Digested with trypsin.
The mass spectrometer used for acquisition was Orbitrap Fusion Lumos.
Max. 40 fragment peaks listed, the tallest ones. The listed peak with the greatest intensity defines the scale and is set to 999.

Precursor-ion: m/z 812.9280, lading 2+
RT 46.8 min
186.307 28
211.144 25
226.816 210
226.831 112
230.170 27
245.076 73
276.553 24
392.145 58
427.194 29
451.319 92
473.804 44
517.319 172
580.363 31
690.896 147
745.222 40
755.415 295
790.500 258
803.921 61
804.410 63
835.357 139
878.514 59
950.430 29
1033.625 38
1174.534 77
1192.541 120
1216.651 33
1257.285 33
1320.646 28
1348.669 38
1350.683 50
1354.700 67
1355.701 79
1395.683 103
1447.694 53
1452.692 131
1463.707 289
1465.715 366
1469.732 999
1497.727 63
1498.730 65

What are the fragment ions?
245.076 = b_2, 392.145 = b_3, 451.319 = y_1, 473.804 = y_5²⁺, 517.319 = y_6²⁺, 580.363 = y_2, 690.896 = y_9²⁺, 755.415 = y_10²⁺, 790.500 = y_4, 803.921 = parent-H2O²⁺, 804.410 = parent-NH3²⁺, 835.357 = b_7, 1033.625 = y_6, 1174.534 = b_10

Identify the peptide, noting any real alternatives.
DEFAESRPLEK[TMTpro]
Match probability: 0.99

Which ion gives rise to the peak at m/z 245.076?
The peak at m/z 245.076 comes from b_2, that is, the first 2 residues (DE), charge 1+.

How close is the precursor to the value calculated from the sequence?
The theoretical value, m/z 812.9287, yields a relative error of -0.9 ppm.

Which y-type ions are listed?
y1, y2, y4, y5, y6, y9 and y10.